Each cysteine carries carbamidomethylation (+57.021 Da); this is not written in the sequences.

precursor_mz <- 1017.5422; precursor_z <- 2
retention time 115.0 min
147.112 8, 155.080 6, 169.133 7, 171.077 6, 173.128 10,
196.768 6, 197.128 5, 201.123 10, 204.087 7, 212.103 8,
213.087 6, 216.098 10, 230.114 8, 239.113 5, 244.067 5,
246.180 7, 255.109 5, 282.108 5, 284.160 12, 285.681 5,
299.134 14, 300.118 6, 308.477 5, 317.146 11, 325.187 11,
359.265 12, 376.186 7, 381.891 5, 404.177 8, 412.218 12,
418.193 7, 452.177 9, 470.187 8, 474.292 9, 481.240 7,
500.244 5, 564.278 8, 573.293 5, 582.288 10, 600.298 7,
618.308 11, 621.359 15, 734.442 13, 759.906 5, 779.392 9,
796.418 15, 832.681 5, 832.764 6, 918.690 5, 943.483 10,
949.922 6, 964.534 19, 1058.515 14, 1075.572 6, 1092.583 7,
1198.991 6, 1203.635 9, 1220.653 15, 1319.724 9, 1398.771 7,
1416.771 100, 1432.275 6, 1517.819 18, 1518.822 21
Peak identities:
- y1 +K, 147.112
- y2 +V, 246.180
- y3 +L, 359.265
- y4 +D, 474.292
- y5 +F, 621.359
- y6 +L, 734.442
- y8 +TE, 964.534
- y9 +Q, 1092.583
- y10 +Q, 1220.653
- y11 +V, 1319.724
- y12 +P, 1416.771
- y13 +T, 1517.819
- b2 +LS, 201.123
- b6, 618.308
- y9-NH3, 1075.572
- y12-H2O, 1398.771
- b3-H2O, 284.160
- b6-H2O, 600.298
- b8-H2O, 796.418
- a2, 173.128
- internal PV-CO, 169.133
- internal PV, 197.128
- internal QT-H2O, 212.103
- internal SQ, 216.098
- internal QT, 230.114
- internal TSQ-H2O, 299.134
- internal TSQ, 317.146
- internal PVQ, 325.187
- internal LFD, 376.186
- internal STSQ, 404.177
- internal TSQT, 418.193
- y13 isotope, 1518.822
First choice: LSTSQTPVQQTELFDLVK - firm
Molecular formula: C90H148N22O31 | Calculated monoisotopic mass: 2033.0681 Da | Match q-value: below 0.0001 | Species: Dicentrarchus labrax | Precursor neutral mass: 2033.070 Da | Order not fixed by the main ion series: L1-S2, T3-Q5, T11-E12

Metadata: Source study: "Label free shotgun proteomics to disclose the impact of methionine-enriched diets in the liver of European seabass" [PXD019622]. The sample analysed here came from Dicentrarchus labrax. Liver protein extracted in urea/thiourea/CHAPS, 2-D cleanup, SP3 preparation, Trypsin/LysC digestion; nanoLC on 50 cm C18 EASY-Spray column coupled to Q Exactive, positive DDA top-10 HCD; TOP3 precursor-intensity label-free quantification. Conditions of this sample: material: liver; time: 85 days of feeding. Enzyme used for proteolysis: trypsin. Measured on Q Exactive.